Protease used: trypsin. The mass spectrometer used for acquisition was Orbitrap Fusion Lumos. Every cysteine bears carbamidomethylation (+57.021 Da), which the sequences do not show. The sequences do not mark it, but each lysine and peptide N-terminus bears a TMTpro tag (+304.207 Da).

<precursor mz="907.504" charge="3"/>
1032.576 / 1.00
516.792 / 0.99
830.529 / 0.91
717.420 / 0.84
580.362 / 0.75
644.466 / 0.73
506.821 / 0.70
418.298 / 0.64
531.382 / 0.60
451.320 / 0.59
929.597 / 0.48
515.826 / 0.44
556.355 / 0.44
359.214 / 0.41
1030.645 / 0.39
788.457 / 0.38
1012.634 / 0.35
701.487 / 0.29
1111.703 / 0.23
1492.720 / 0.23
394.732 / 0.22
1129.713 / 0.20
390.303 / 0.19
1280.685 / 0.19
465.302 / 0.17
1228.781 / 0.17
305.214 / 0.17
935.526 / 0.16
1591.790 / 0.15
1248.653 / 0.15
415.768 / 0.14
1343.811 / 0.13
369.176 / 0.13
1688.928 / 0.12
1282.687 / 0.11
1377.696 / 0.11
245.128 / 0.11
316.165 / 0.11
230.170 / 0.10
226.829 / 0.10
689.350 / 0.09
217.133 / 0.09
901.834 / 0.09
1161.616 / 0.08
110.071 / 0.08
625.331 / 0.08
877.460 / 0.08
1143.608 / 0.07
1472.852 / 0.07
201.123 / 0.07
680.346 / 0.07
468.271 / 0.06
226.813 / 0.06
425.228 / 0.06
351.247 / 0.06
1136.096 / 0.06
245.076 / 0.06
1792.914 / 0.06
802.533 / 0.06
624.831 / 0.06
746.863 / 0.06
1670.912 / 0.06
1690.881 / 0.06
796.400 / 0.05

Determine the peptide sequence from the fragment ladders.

Since the precursor at m/z 907.504 has charge 3+, its neutral mass is 2719.490 Da.

y ladder from the C-terminus, baseline water + proton = 19.018:
y1 451.320: +432.302 = K(+304.21)
y2 580.362: +129.042 = E
y3 717.420: +137.058 = H
y4 788.457: +71.037 = A
y5 935.526: +147.069 = F
y6 1032.576: +97.050 = P
y7 1161.616: +129.040 = E
y8 1248.653: +87.037 = S
y9 1377.696: +129.043 = E
y10 1492.720: +115.024 = D
y11 1591.790: +99.070 = V
Last y -> MH+ (whole peptide): 1128.71 = a gap that this step does not resolve

b ions, from the N-terminus, starting at a proton (1.007):
b1 418.298: +417.291 = L/I with the terminal +304.21
b2 531.382: +113.084 = L/I
b3 644.466: +113.084 = L/I
b4 701.487: +57.021 = G
b5 830.529: +129.042 = E
b6 929.597: +99.068 = V
b7 1030.645: +101.048 = T
b8 1129.713: +99.068 = V
b9 1228.781: +99.068 = V
b10 1343.811: +115.030 = D
b11 1472.852: +129.041 = E
b13 1688.928: +216.076 = possibly D + T, or E + S (order not shown)

The peptide that matches is ILIGEVTVVDESEPFAHEK, with a calculated mass of 2719.493 Da. Note that the steps do not separate L from I.

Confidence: 0.99
Fragment matches: 110.071 (immonium H), 201.123 (internal-VT), 217.133 (internal-PF-CO), 245.076 (internal-DE), 245.128 (internal-PF), 305.214 (cleaved tag), 316.165 (internal-PFA), 359.214 (y3^2+), 390.303 (a1), 394.732 (y4^2+), 418.298 (b1), 451.320 (y1), 468.271 (y5^2+), 516.792 (y6^2+), 531.382 (b2), 580.362 (y2), 624.831 (y8^2+), 625.331 (y8^2+ 13C), 644.466 (b3), 680.346 (y9-H2O^2+), 689.350 (y9^2+), 701.487 (b4), 717.420 (y3), 746.863 (y10^2+), 788.457 (y4), 796.400 (y11^2+), 802.533 (a5), 830.529 (b5), 901.834 (precursor-NH3^3+), 929.597 (b6), 935.526 (y5), 1012.634 (b7-H2O), 1030.645 (b7), 1032.576 (y6), 1111.703 (b8-H2O), 1129.713 (b8), 1143.608 (y7-H2O), 1161.616 (y7), 1228.781 (b9), 1248.653 (y8), 1343.811 (b10), 1377.696 (y9), 1472.852 (b11), 1492.720 (y10), 1591.790 (y11), 1670.912 (b13-H2O), 1688.928 (b13)